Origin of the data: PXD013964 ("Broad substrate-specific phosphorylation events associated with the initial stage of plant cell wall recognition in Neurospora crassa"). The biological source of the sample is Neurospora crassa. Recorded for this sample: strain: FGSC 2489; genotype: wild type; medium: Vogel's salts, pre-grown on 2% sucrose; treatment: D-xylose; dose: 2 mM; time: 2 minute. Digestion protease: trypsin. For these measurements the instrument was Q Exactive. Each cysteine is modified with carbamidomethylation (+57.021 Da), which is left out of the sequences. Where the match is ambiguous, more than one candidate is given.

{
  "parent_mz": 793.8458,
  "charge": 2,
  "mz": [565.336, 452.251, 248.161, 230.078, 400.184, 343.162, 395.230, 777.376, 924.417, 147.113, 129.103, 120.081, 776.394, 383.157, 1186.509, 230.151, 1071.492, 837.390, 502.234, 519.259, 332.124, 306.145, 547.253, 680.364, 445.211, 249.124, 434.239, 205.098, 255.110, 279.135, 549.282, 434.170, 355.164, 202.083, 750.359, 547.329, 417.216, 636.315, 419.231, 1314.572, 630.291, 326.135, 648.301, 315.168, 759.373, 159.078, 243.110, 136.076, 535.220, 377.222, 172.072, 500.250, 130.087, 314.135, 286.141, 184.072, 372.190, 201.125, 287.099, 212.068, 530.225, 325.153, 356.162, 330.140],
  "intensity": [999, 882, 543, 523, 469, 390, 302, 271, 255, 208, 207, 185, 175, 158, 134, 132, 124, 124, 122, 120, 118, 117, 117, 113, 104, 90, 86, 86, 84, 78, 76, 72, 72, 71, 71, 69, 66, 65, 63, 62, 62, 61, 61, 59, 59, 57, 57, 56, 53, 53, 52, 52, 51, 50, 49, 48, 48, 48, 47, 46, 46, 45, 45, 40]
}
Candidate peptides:
- TGNGADFSSNSGGRPY - confident
Mods: none | Chemical formula: C65H95N21O26 | Calculated monoisotopic mass: 1585.6757 Da | Precursor mass error: +0.8 ppm | Bond coverage: 11 of 15 | From protein: KH domain RNA-binding protein (NCU06251, U9W326) | Species: Neurospora crassa | Cleavage: one end was not made by the enzyme | Stretches of unproven order: T1-G2, G12-R14, P15-Y16
Peaks accounted for: 120.081: F immonium | 136.076: Y immonium | 159.078: b2 | 255.110: b3-H2O | 279.135: y2 | 330.140: b4 | 549.282: y5 | 636.315: y6 | 750.359: y7 | 837.390: y8 | 924.417: y9 | 1071.492: y10 | 1186.509: y11 | 1314.572: y13